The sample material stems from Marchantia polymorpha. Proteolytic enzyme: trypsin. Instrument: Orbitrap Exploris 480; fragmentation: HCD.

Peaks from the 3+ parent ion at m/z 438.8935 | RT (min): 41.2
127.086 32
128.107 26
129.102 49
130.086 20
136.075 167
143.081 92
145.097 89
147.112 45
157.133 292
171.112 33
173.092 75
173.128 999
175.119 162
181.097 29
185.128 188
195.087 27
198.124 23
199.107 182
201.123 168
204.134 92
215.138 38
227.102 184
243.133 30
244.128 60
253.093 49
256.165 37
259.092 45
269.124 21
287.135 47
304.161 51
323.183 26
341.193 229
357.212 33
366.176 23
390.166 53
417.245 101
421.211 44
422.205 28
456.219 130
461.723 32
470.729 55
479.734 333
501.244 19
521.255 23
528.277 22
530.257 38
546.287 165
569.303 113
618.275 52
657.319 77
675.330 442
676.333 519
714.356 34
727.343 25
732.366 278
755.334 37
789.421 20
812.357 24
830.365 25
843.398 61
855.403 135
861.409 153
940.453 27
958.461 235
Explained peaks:
| m/z | ion |
|---|---|
| 147.112 | y1 |
| 204.134 | y2 |
| 341.193 | y3 |
| 456.219 | y4 |
| 569.303 | y5 |
| 732.366 | y6 |
| 861.409 | y7 |
| 958.461 | y8 |
| 479.734 | y8^2 |
| 530.257 | y9^2 |
| 185.128 | b2 |
| 256.165 | b3 |
| 357.212 | b4 |
| 129.102 | y1-H2O |
| 130.086 | y1-NH3 |
| 323.183 | y3-H2O |
| 714.356 | y6-H2O |
| 843.398 | y7-H2O |
| 422.205 | y7-H2O^2 |
| 940.453 | y8-H2O |
| 470.729 | y8-H2O^2 |
| 521.255 | y9-H2O^2 |
| 157.133 | a2 |
| 244.128 | AAT internal |
| 366.176 | IDH internal |
| 390.166 | PEY internal |
| 618.275 | PEYID internal |
| 755.334 | PEYIDH internal |
| 136.075 | imm Y |
Rank 1: LAATPEYIDHGK (confidence 99%)
Formula: C59H91N15O19; Monoisotopic mass: 1313.6616 Da; Share of listed intensity explained: 42%; Backbone bonds with an ion: 10 of 11; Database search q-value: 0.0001; Protein match: LysM domain-containing protein (AXG93_4448s1050, A0A176VD03); Residues whose order the peaks leave open: L1-A2